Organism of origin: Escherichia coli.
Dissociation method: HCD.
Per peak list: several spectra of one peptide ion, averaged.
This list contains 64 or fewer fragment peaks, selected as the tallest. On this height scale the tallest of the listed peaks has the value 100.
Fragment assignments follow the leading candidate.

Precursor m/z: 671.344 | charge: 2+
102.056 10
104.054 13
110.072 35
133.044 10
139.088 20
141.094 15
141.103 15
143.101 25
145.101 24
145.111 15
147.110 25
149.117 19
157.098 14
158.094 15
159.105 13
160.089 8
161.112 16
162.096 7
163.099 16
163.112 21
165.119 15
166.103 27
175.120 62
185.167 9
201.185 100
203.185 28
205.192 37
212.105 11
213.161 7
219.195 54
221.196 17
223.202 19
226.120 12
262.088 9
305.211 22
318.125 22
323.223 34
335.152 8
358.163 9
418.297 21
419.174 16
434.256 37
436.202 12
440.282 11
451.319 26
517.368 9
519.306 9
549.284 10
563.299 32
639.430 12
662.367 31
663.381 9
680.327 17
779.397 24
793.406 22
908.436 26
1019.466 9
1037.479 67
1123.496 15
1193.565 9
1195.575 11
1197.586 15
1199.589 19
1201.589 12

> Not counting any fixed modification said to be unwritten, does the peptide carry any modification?
Yes, the peptide has an iTRAQ 8-plex tag on the N-terminus and carbamidomethylation on C7.

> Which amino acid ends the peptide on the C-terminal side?
Arginine [R].

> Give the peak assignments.
175.12: y1; 434.26: b1; 563.30: b2; 662.37: b3; 908.44: y7; 779.40: y6; 318.13: y2-NH3; 793.41: b4; 305.21: cleaved tag; 680.33: y5; 419.17: y3-NH3; 158.09: y1-NH3; 104.05: immonium M; 436.20: y3; 133.04: immonium C(cam); 102.06: immonium E; 549.28: y4; 663.38: b3 M+1; 335.15: y2

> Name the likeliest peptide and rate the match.
[iTRAQ8plex]-EEVMLTC[Carbamidomethyl]R
Confidence: firm, 99%
Other contenders: -

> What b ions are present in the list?
b1, b2, b3 and b4.

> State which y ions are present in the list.
y1, y2, y3, y4, y5, y6 and y7.

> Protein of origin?
Uncharacterized protein YebY (yebY, P64506), residues 42 to 49.